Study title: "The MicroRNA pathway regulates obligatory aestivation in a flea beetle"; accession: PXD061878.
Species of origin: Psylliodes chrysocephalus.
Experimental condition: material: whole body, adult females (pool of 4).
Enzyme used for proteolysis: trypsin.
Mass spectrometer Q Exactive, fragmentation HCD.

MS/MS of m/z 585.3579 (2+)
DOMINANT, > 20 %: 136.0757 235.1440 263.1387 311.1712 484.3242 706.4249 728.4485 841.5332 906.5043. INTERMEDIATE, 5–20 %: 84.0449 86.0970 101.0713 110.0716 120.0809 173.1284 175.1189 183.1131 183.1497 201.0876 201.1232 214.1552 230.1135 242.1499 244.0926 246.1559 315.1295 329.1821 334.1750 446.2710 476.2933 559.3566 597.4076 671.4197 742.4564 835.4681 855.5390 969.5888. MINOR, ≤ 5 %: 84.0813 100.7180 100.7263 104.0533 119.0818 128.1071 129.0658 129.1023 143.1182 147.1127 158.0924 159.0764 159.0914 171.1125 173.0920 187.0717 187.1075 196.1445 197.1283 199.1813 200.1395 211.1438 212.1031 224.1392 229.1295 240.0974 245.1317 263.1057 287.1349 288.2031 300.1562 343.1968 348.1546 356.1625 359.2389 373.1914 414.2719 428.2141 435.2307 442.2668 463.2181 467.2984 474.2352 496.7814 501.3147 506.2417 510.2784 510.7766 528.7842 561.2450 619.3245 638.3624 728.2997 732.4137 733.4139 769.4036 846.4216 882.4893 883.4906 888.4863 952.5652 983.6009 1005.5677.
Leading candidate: VTQIMLPLVR
Reliability: 0.99
Modifications: none
Molecular formula: C53H96N14O13S
Mass error: +0.9 ppm
Measured neutral mass: 1168.701 Da
Residues the ladder does not order: V1-T2, P7-V9
Assigned peaks: y6 at 728.4485, y4 at 484.3242, y7 at 841.5332, b3-H2O at 311.1712, immonium L/I at 86.0970, y5 at 597.4076, immonium Q at 101.0713, y1 at 175.1189, y8 at 969.5888, a2 at 173.1284, b3 at 329.1821, b2 at 201.1232, b2-H2O at 183.1131, immonium Q-NH3 at 84.0449, b4 at 442.2668, y8-NH3 at 952.5652, internal TQI at 343.1968, immonium M at 104.0533, y4-NH3 at 467.2984, y1-NH3 at 158.0924, internal TQIM at 474.2352, internal QIM at 373.1914, a4 at 414.2719
Likely also present: YVAEFLSLAR (2+, m/z 584.82): y2 at 246.1559, b2 at 263.1387, b3 at 334.1750, y3 at 359.2389, y4 at 446.2710, b4 at 463.2181, y5 at 559.3566, y6 at 706.4249, y7 at 835.4681, y8 at 906.5043, y9 at 1005.5677